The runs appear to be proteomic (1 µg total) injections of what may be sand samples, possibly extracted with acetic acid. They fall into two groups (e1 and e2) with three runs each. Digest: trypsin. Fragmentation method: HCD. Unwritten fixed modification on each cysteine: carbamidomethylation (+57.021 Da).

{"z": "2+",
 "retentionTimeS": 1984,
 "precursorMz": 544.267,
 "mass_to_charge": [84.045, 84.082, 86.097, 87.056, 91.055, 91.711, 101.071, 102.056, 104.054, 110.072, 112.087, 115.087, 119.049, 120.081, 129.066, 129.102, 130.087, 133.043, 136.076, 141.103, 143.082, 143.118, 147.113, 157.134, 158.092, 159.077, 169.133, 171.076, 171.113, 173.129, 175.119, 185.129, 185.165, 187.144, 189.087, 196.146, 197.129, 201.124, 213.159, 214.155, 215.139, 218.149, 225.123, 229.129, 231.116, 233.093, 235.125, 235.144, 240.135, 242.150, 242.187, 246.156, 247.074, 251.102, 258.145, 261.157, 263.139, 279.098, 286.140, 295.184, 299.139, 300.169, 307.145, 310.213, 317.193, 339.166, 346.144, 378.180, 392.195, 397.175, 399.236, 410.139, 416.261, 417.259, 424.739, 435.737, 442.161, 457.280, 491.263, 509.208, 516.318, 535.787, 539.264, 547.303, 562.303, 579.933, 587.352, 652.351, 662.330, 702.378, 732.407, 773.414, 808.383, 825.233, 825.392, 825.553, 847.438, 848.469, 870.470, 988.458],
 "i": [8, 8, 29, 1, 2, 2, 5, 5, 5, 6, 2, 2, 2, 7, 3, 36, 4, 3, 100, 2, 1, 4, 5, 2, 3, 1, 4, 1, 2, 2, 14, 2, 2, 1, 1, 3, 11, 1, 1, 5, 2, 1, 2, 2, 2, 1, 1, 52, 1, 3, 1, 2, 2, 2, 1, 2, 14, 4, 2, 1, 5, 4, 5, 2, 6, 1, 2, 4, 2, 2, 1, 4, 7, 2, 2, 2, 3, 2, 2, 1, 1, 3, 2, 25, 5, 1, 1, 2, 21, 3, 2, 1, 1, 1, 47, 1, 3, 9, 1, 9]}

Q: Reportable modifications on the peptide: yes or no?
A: No, none.

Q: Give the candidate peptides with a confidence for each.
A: {"VYYDMVAAR": "99%"}

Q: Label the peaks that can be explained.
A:
- 175.119: y1+
- 246.156: y2+
- 317.193: y3+
- 416.261: y4+
- 547.303: y5+
- 662.330: y6+
- 825.392: y7+
- 988.458: y8+
- 263.139: b2+
- 158.092: y1-NH3+
- 229.129: y2-NH3+
- 300.169: y3-NH3+
- 399.236: y4-NH3+
- 235.144: a2+
- 115.087: internal AA-CO
- 143.082: internal AA
- 143.118: internal VA-CO
- 171.113: internal VA
- 231.116: internal MV
- 242.150: internal VAA
- 247.074: internal DM
- 251.102: internal YD-CO
- 279.098: internal YD
- 346.144: internal DMV
- 410.139: internal YDM
- 442.161: internal YYD
- 509.208: internal YDMV
- 104.054: immonium M
- 112.087: immonium R-NH3
- 136.076: immonium Y

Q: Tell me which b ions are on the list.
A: b2.

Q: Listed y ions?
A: y1, y2, y3, y4, y5, y6, y7 and y8.

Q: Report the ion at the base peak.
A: mz=136.076; ion=immonium Y; description=the immonium ion of tyrosine

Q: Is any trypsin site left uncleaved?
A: Zero.